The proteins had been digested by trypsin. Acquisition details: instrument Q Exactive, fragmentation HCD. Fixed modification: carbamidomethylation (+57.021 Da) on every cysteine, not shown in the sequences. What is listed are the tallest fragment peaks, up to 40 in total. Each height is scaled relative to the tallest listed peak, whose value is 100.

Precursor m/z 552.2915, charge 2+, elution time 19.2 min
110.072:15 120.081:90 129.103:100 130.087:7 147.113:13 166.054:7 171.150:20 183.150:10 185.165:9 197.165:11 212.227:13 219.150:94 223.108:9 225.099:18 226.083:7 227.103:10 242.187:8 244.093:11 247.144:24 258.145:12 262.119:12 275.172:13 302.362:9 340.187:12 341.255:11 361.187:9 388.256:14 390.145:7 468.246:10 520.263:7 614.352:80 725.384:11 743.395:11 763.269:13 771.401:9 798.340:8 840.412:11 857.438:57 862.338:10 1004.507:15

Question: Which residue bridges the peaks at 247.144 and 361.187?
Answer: A gap of 114.043 fits asparagine (N), residue mass 114.043.

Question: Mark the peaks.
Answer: 147.113 (y1 +K); 275.172 (y2 +Q); 388.256 (y3 +I); 614.352 (y5 +PE); 743.395 (y6 +Q[Deamidated]); 857.438 (y7 +N); 1004.507 (y8 +F); 247.144 (b2 +VF); 361.187 (b3 +N); 129.103 (y1-H2O); 130.087 (y1-NH3); 258.145 (y2-NH3); 725.384 (y6-H2O); 840.412 (y7-NH3); 219.150 (a2); 227.103 (int(Q[Deamidated]P)); 244.093 (int(NQ[Deamidated])); 262.119 (int(FN)); 340.187 (int(PEI)); 468.246 (int(PEIQ)); 120.081 (Imm-F)

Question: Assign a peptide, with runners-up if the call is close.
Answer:
1. VFNQ[Deamidated]PEIQK (99%)

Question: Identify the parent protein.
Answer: Protein-disulfide reductase DsbD (C3928_08490, A0A2S6F040), residues 382 to 390; the same sequence is also encoded elsewhere (other genes: 2).